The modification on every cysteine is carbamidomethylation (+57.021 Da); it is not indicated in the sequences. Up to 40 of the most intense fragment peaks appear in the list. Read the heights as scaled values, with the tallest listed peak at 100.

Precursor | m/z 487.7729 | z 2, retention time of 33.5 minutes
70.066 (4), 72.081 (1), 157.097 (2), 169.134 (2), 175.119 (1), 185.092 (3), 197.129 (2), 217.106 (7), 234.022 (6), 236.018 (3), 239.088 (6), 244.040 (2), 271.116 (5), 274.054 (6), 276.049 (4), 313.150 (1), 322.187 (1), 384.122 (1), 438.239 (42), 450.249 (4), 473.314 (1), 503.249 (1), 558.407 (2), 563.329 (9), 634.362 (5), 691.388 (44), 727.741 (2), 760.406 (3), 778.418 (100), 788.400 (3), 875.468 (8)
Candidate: VPSGALQFR (high, 99%)
Mods: none
Calculated monoisotopic mass: 973.5345 Da
Observed mass: 973.531 Da
Stretches of unproven order: none
Annotated peaks:
- imm P, 70.066
- imm V, 72.081
- PS-CO internal, 157.097
- a2+, 169.134
- y1+, 175.119
- PS internal, 185.092
- b2+, 197.129
- PSGA internal, 313.150
- y2+, 322.187
- y8++, 438.239
- y3+, 450.249
- y4+, 563.329
- y5+, 634.362
- y6+, 691.388
- y7-H2O+, 760.406
- y7+, 778.418
- y8+, 875.468

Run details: Enzyme used for proteolysis: trypsin. Spectra from Q Exactive.